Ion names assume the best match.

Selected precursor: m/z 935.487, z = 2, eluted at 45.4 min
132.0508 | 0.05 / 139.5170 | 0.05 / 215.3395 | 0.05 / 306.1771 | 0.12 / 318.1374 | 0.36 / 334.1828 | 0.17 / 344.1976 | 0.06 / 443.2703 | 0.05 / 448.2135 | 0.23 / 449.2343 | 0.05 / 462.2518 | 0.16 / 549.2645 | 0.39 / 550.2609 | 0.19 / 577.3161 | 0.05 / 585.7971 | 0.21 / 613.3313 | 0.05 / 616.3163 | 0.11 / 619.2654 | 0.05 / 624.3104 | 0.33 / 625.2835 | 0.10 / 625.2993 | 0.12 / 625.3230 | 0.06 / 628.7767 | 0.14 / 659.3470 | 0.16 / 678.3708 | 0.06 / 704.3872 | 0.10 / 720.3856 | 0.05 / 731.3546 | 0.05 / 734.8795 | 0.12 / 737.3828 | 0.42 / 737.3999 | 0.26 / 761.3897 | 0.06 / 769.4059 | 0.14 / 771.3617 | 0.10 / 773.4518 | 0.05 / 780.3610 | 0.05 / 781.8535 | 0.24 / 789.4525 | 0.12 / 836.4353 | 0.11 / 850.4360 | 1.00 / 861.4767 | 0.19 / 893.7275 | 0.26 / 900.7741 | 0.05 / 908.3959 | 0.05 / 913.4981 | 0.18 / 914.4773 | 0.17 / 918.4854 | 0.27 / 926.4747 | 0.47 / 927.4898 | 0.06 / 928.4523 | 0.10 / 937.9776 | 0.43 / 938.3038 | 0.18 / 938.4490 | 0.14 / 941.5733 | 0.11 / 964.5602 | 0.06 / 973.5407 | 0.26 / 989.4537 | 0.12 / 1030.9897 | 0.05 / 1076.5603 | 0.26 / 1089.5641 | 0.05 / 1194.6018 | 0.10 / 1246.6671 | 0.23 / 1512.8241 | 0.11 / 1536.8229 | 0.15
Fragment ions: nothing assigned
Top hit: unassigned
Precursor neutral mass: 1868.959 Da

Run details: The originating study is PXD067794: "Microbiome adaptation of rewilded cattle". Origin (species): Bos taurus. Conditions of this sample: material: feces; setting: rewilded free-ranging herd, forest and coastal foraging; extract: microbial cell protein, in-gel tryptic digest. Protein digestion was performed with trypsin. Instrument: timsTOF Pro.